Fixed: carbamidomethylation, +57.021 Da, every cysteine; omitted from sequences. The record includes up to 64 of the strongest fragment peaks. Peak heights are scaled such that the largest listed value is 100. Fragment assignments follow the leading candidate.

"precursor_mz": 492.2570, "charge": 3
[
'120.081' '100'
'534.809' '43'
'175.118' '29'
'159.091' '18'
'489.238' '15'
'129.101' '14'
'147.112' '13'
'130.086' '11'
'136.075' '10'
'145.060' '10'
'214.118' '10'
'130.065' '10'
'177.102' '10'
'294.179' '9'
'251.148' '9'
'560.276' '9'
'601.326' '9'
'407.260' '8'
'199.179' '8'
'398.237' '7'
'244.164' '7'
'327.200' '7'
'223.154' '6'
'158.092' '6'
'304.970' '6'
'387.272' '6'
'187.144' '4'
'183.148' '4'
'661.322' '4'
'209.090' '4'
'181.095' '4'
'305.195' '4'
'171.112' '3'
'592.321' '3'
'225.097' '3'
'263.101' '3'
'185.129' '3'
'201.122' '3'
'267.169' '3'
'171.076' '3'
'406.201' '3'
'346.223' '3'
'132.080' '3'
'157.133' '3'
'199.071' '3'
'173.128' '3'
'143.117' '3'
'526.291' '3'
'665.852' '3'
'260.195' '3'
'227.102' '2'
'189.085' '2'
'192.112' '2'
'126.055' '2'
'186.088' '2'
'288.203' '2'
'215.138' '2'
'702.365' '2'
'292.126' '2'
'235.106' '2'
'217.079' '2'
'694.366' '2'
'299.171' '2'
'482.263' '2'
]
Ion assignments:
ion	m/z
y1	175.118
y2	288.203
y3	387.272
y5(2+)	294.179
y6	702.365
y9(2+)	534.809
y10(2+)	592.321
y11(2+)	665.852
y12(2+)	694.366
b2	145.060
b3	292.126
y1-NH3	158.092
y9-NH3(2+)	526.291
int(FD-CO)	235.106
int(FD)	263.101
imm. F	120.081
Proposed sequence: SGFDPLRDAEVLR (prob. 99%)
Elemental formula: C64H103N19O21
Monoisotopic mass: 1473.7576 Da
Precursor error: -5.7 ppm
Intensity explained: 45%
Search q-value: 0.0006
Protein match: Annexin A11 (Anxa11, P97384)
Termini: one end was not made by the enzyme

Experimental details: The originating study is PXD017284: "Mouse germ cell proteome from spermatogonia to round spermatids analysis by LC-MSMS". Species of origin: Mus musculus. Recorded for this sample: material: male germ cells; fraction: fraction 2. Protease for the digest: trypsin. The peptide ions were fragmented by HCD; the mass spectrometer was Q Exactive HF.